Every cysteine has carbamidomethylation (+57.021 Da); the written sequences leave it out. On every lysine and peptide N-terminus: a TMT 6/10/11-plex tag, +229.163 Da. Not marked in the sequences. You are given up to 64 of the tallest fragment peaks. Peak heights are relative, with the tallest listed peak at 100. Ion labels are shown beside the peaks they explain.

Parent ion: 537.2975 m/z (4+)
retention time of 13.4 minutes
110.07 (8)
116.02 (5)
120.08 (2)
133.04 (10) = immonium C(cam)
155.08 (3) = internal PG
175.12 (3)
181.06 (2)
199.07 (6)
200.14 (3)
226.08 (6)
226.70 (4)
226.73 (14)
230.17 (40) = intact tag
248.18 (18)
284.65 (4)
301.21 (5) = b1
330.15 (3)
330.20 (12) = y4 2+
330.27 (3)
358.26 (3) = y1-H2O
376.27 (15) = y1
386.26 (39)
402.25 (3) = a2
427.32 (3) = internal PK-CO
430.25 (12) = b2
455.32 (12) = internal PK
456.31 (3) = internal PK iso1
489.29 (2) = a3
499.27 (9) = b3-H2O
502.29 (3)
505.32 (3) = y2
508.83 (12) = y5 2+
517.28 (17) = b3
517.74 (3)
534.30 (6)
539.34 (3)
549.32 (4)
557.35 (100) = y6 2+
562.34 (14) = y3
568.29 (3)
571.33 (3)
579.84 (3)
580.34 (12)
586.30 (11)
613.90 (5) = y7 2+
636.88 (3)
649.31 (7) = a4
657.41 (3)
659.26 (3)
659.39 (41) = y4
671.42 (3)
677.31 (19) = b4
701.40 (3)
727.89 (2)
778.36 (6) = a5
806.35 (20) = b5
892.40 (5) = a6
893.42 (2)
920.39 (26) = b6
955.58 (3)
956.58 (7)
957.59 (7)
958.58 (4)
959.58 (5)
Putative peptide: AESCENLPKPGEK (confident)
Modified residues: only the fixed ones
Molecular formula: C84[13C]12H159N20[15N]3O29S
Precursor mass error: -4.6 ppm
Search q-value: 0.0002
Measured neutral mass: 2145.161 Da
Order not shown by the fragments: none

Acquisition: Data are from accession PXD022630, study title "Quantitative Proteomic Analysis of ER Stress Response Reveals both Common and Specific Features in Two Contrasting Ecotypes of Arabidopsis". In terms of species, the sample is from Arabidopsis thaliana. Sample conditions: material: whole seedlings. Peptides were generated by digestion with trypsin. Instrument used: Q Exactive. Fragmentation used: HCD.